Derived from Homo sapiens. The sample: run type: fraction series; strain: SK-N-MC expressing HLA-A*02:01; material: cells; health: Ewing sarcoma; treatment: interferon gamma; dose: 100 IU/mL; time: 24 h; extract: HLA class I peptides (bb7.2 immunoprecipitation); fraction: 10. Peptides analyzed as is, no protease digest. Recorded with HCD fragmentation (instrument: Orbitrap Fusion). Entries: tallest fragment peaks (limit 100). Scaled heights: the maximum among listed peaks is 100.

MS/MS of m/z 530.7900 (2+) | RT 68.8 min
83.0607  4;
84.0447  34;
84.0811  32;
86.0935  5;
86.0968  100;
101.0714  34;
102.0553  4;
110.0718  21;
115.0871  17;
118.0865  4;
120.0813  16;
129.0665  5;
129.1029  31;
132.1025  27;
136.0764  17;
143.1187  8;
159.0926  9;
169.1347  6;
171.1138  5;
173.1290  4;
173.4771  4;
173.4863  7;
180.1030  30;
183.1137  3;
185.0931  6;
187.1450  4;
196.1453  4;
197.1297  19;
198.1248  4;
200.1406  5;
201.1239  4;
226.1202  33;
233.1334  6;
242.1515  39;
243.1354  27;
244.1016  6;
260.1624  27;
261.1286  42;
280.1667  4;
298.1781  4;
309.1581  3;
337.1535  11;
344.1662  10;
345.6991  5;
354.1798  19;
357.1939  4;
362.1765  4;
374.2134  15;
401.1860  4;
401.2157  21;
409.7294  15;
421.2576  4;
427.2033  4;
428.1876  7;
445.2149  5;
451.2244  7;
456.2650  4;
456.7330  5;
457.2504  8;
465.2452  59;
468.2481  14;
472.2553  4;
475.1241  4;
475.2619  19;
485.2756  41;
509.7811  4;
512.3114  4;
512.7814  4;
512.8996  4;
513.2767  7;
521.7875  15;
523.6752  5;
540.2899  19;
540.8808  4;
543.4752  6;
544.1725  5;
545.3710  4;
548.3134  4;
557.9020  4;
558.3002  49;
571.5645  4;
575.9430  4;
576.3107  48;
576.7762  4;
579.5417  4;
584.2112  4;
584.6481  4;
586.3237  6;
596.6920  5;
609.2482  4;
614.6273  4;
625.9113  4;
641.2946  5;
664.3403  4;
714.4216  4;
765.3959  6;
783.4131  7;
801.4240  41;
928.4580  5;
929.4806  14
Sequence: IM(ox)LTTPQQI (confident)
Mods: oxidation on M2
Molecular formula: C46H81N11O15S
Monoisotopic mass: 1059.5634 Da
Intensity explained: 53%
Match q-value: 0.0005
From protein: Transcription initiation factor TFIID subunit 4 (TAF4, O00268)
Organism: Homo sapiens
Fragment assignments:
imm L/I: 86.0968
b_5-H2O: 558.3002
b_5: 576.3107
b_2: 261.1286
y_4: 485.2756
b_7: 801.4240
y_2-H2O: 242.1515
imm Q-NH3: 84.0447
imm Q: 101.0714
y_1: 132.1025
y_2-NH3: 243.1354
y_2: 260.1624
int PQQ: 354.1798
b_2-CH4SO: 197.1297
b_4: 475.2619
precursor-H2O 2+: 521.7875
b_3: 374.2134
b_8: 929.4806
y_4-NH3: 468.2481
int M(ox)LT-H2O: 344.1662
b_4-H2O: 457.2504
b_7-H2O: 783.4131
a_2: 233.1334
y_5: 586.3237
b_5-CH4SO: 512.3114
int M(ox)LT: 362.1765
a_5: 548.3134